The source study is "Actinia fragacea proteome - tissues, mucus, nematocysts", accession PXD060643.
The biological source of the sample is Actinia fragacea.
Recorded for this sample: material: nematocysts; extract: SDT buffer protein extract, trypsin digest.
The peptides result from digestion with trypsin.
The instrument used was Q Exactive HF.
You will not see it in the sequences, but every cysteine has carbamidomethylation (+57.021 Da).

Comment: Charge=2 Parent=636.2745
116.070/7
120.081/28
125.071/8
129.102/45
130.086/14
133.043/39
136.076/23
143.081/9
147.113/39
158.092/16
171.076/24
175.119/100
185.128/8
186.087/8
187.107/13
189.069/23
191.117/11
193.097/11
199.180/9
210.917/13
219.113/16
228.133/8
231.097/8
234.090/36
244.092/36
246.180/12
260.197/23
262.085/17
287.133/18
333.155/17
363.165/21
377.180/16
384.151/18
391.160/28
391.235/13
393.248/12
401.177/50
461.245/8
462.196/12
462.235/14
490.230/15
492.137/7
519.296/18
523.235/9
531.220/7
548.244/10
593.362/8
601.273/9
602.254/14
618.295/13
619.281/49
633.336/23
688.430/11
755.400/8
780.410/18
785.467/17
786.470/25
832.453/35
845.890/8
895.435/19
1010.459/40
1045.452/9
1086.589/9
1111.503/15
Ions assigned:
147.113 → y1
260.197 → y2
391.235 → y3
519.296 → y5
633.336 → y6
780.410 → y7
895.435 → y8
1010.459 → y9
1111.503 → y10
262.085 → b2
492.137 → b4
129.102 → y1-H2O
130.086 → y1-NH3
133.043 → a1
234.090 → a2
120.081 → immonium F
Call: CTDDFNGAMLK [confident]
Elemental formula: C52H82N14O19S2 | Theoretical neutral mass: 1270.5322 Da | Precursor mass error: +1.8 ppm | Bond coverage: 9 of 10 | Protein match: 26S proteasome regulatory subunit 6A-B (LOC116301802, A0A6P8IK18) | Precursor neutral mass: 1270.534 Da